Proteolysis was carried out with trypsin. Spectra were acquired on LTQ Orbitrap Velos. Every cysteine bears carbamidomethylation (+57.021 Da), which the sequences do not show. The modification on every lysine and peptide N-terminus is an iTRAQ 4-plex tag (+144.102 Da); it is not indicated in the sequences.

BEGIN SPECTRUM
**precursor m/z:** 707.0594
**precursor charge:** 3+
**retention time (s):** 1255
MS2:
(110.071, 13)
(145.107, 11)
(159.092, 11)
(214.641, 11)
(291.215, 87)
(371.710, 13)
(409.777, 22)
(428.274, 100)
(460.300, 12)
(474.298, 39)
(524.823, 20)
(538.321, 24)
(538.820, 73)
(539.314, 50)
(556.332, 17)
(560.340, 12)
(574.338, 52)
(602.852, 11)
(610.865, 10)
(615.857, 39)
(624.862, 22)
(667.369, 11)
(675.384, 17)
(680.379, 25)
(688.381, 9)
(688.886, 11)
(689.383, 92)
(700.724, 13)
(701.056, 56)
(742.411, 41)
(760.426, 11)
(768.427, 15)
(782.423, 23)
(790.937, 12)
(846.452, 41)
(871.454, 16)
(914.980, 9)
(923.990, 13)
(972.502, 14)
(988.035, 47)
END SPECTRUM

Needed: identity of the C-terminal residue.
Lysine (K).

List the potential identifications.
- KKEEEATEWQHK 99%

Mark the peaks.
110.07: imm(H); 159.09: imm(W); 214.64: y2(2+); 291.22: y1; 371.71: y4(2+); 409.78: b3(2+); 428.27: y2; 474.30: b4(2+); 538.32: y3-H2O; 538.82: b5(2+); 556.33: y3; 574.34: b6(2+); 615.86: b7-H2O(2+); 624.86: b7(2+); 680.38: b8-H2O(2+); 689.38: b8(2+); 701.06: prec-H2O(3+); 742.41: y4; 782.42: b9(2+); 846.45: b10(2+); 871.45: y5; 914.98: b11(2+); 972.50: y6

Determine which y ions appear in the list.
y1, y2, y3, y4, y5 and y6.

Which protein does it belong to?
Radixin (RDX, P35241), residues 437 to 448.

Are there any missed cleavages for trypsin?
2 (after K1 and K2).